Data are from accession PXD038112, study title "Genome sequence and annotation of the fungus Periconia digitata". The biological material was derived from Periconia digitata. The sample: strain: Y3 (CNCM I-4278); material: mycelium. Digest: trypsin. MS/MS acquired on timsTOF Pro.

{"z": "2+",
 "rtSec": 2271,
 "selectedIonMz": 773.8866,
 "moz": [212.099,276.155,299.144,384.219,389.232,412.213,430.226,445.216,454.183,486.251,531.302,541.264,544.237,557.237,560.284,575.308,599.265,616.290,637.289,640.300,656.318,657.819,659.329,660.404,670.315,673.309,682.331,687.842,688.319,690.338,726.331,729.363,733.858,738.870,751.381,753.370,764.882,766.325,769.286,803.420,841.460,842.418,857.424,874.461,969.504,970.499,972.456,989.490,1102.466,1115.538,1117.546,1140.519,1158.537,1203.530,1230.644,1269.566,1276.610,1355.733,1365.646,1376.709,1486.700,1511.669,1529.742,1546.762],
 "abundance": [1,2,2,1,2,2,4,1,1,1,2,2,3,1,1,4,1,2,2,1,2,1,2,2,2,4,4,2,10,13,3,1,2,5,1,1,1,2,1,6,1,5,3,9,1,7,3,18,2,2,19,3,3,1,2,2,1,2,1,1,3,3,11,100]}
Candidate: ATGSLQDAIDWLEK
Probability: 0.99
Competing matches: none close
PTMs: none | Elemental formula: C68H107N17O24 | Calculated monoisotopic mass: 1545.7675 Da | Precursor error: -5.7 ppm | Share of listed intensity explained: 70% | Bond coverage: 11 of 13 | Order not fixed by the main ion series: A1-T2, E13-K14
Fragment assignments: 1546.762 is prec+ | 1117.546 is y9+ | 989.490 is y8+ | 690.338 is y5+ | 874.461 is y7+ | 803.420 is y6+ | 430.226 is b5+ | 673.309 is b7+ | 575.308 is y4+ | 726.331 is b8-H2O+ | 857.424 is b9+ | 972.456 is b10+ | 1158.537 is b11+ | 544.237 is int DWLE | 1140.519 is b11-H2O+ | 541.264 is b6-NH3+ | 1230.644 is y10+ | 412.213 is b5-H2O+ | 276.155 is y2+ | 659.329 is y11++ | 687.842 is y12++ | 389.232 is y3+ | 486.251 is y8-H2O++ | 764.882 is prec-H2O++ | 212.099 is b3-H2O+ | 729.363 is y13-H2O++